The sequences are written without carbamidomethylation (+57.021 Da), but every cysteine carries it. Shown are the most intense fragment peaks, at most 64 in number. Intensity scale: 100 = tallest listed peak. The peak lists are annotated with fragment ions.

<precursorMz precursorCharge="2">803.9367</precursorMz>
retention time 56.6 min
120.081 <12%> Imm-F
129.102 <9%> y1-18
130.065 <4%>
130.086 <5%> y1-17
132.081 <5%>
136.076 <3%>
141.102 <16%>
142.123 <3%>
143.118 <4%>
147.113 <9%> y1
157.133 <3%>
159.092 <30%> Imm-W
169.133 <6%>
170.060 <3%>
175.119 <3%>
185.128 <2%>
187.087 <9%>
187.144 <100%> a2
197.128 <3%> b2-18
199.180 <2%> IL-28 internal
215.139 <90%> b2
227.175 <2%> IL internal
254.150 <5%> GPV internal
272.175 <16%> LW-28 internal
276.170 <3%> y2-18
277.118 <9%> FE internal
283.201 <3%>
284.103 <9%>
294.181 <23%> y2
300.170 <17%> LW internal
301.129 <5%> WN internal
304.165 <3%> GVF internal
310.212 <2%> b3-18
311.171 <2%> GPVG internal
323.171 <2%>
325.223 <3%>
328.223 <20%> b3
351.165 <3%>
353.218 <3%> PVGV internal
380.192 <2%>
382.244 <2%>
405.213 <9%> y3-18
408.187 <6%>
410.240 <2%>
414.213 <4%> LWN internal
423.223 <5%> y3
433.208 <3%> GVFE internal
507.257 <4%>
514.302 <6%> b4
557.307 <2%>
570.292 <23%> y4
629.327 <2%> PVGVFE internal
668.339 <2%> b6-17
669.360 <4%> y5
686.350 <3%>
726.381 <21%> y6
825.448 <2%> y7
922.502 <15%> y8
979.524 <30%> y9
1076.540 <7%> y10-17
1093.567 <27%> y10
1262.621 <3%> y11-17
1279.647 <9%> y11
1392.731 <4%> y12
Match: TILWNGPVGVFEFK (very high, 99%)
Elemental formula: C79H115N17O19 | Precursor mass error: +2.1 ppm | Cleavages seen: 12 of 13 | Source protein: Phosphoglycerate kinase (pgk, B6EMW2) | Position in protein: 303-316 | Precursor neutral mass: 1605.859 Da | Residues whose order the peaks leave open: T1-I2

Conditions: Organism(s): Aliivibrio salmonicida LFI1238. Cultures in minimal medium with 1% beta-chitin harvested at mid-exponential phase; supernatant, pellet and chitin-bound fractions; BugBuster lysis, TCA precipitation, short SDS-gel cleanup, in-gel trypsin digestion, C18 ZipTip; label-free LC-MS/MS on Q Exactive. The sample: strain: LFI1238; medium: minimal medium with 1% beta-chitin as sole carbon source; time: mid-exponential phase. Digested with trypsin. Acquisition details: instrument Q Exactive, fragmentation HCD.